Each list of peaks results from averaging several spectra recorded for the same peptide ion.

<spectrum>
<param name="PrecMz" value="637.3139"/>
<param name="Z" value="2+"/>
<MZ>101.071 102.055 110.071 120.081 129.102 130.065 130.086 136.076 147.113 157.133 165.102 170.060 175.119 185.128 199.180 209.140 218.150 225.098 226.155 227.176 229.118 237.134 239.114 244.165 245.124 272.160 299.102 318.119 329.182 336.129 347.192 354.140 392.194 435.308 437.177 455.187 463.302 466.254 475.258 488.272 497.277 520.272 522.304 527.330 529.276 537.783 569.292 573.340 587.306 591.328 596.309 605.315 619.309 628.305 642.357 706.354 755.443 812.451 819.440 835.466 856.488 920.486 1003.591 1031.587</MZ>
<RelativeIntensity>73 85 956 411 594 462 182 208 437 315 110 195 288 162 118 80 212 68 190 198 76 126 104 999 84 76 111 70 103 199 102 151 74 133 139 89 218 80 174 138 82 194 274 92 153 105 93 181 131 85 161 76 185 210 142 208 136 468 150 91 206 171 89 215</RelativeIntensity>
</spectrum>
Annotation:
| m/z | ion |
|---|---|
| 175.119 | y1 |
| 591.328 | y5 |
| 706.354 | y6 |
| 819.440 | y7 |
| 920.486 | y8 |
| 529.276 | y9^2 |
| 354.140 | b3 |
| 455.187 | b4 |
| 527.330 | y5-CH4SO |
| 642.357 | y6-CH4SO |
| 755.443 | y7-CH4SO |
| 856.488 | y8-CH4SO |
| 497.277 | y9-CH4SO^2 |
| 520.272 | y9-H2O^2 |
| 336.129 | b3-H2O |
| 437.177 | b4-H2O |
| 102.055 | a1 |
| 605.315 | prec-CH4SO^2 |
| 628.305 | prec-H2O^2 |
| 110.071 | imm(H) |
Best candidate: ESHTIDVLM(ox)GR (almost certain)
Modifications: oxidation on M9
Chemical formula: C52H88N16O19S
Intensity explained: 31%
Cleavages seen: 6 of 10
Source protein: Transcriptional regulatory protein PhoP (phoP, P23836)
Taxon: Escherichia coli

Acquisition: The sample was prepared from Escherichia coli. Dissociation method: HCD.